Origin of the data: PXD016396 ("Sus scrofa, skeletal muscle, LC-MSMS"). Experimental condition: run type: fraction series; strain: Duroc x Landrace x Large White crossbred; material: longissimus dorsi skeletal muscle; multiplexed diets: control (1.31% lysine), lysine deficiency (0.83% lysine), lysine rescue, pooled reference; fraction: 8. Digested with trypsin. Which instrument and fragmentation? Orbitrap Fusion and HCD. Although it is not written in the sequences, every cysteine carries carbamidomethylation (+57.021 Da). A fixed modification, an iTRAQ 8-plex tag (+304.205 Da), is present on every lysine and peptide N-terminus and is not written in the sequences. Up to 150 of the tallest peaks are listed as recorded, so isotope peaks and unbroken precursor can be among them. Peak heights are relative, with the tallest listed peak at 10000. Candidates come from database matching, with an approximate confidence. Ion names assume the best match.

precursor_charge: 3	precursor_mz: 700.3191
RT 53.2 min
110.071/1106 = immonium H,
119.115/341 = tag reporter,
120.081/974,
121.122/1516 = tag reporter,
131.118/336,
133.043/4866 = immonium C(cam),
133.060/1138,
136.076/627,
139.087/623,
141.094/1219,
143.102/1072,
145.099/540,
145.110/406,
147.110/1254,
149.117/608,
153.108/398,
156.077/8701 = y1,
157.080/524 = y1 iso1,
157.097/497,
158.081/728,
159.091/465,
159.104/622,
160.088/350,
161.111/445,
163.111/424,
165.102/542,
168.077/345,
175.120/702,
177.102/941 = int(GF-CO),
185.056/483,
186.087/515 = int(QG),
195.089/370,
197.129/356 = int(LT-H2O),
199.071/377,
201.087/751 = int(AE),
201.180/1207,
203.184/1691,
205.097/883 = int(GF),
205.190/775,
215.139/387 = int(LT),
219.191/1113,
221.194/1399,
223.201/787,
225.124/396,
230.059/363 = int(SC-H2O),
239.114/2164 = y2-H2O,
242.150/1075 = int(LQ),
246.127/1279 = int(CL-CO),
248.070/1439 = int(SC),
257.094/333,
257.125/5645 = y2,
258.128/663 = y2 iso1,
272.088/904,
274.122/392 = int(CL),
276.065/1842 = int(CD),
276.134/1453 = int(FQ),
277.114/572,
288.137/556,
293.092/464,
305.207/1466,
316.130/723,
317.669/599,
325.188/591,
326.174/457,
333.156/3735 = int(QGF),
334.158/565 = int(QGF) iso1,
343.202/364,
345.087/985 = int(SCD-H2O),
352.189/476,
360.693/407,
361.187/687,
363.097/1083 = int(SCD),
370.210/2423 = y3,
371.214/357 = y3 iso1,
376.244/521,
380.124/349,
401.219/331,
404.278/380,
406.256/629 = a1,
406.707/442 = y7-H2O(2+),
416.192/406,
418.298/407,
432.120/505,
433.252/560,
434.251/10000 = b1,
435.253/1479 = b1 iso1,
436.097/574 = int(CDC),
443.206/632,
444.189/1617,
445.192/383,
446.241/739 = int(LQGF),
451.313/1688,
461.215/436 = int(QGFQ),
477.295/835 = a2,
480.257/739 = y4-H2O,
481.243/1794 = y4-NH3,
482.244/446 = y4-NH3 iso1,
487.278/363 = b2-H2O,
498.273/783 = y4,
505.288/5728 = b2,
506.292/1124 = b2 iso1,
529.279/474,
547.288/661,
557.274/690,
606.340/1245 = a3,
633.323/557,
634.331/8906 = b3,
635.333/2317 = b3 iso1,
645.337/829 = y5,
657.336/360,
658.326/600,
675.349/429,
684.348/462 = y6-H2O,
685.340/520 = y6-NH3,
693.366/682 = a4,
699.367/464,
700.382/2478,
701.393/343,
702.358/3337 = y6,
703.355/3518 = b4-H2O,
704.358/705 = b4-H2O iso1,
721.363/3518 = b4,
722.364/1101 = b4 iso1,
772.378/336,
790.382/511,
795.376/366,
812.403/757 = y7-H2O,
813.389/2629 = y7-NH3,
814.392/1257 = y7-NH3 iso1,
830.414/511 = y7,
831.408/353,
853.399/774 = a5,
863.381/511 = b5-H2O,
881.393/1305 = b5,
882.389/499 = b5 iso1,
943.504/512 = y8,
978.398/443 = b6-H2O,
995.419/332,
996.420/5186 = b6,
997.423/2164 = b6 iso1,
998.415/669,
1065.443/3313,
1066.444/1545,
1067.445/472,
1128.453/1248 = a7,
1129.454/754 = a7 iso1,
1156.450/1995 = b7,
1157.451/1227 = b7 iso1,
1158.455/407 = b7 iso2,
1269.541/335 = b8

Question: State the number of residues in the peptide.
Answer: It has 15 residues.

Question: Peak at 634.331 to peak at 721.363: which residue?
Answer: The difference is 87.032, which corresponds to serine (S), residue mass 87.032.

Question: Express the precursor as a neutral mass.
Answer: 2097.935 Da, obtained as 3 × (m/z − 1.00728).

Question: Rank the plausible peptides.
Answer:
1. EAESCDCLQGFQLTH, 99%

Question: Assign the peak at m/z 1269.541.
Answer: You are looking at b8 at m/z 1269.541, which corresponds to the first 8 residues (EAESCDCL), charge 1+.